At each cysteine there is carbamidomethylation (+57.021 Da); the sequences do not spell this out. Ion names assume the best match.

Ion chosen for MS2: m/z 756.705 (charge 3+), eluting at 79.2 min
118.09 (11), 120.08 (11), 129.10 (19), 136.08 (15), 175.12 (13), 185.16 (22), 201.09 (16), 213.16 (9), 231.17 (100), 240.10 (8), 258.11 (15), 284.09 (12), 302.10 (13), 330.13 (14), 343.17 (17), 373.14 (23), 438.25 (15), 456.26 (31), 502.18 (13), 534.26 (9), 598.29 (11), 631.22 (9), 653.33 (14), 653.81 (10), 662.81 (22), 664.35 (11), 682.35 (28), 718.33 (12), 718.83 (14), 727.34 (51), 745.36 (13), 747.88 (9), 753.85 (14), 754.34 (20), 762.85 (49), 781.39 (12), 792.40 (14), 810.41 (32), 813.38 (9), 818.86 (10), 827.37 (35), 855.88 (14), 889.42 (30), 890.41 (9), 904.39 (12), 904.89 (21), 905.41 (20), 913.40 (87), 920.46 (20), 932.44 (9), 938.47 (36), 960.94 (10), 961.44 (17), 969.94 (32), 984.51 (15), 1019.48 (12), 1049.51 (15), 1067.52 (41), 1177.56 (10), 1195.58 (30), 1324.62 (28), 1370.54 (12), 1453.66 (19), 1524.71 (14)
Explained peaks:
118.09 → y1
231.17 → y2
343.17 → b3
456.26 → b4
682.35 → b6
810.41 → b7
938.47 → b8
1067.52 → b9
534.26 → b9++
1195.58 → b10
598.29 → b10++
1324.62 → b11
662.81 → b11++
1453.66 → b12
727.34 → b12++
1524.71 → b13
762.85 → b13++
827.37 → b14++
855.88 → b15++
913.40 → b16++
969.94 → b17++
1019.48 → b18++
213.16 → y2-H2O
438.25 → b4-H2O
664.35 → b6-H2O
792.40 → b7-H2O
920.46 → b8-H2O
1049.51 → b9-H2O
1177.56 → b10-H2O
653.81 → b11-H2O++
718.33 → b12-H2O++
718.83 → b12-NH3++
753.85 → b13-H2O++
754.34 → b13-NH3++
818.86 → b14-NH3++
904.39 → b16-H2O++
904.89 → b16-NH3++
960.94 → b17-H2O++
961.44 → b17-NH3++
201.09 → internal EA
240.10 → internal EQ-H2O
258.11 → internal EQ
284.09 → internal EGD-H2O
302.10 → internal EGD
330.13 → internal EEA
373.14 → internal AEGD
Putative peptide: EGRLPEQQEQEEAEGDLVLV
Assignment confidence: confident
Theoretical neutral mass: 2267.0917 Da; Share of listed intensity explained: 80%; Backbone bonds with an ion: 16 of 19; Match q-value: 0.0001; Neutral mass: 2267.093 Da; Residues the ladder does not order: E1-R3, P5-E6

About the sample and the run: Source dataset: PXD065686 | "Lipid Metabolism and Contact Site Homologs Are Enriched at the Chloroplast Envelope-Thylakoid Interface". Organism(s): Lathyrus oleraceus. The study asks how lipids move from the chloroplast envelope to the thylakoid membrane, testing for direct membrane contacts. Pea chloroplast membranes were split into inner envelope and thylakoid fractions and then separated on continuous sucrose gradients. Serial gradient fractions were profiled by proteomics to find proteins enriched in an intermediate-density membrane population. Recorded for this sample: material: chloroplast membrane fraction; extract: sucrose gradient membrane fraction, in-gel tryptic digest. For digestion, trypsin was used. The data come from Orbitrap Eclipse.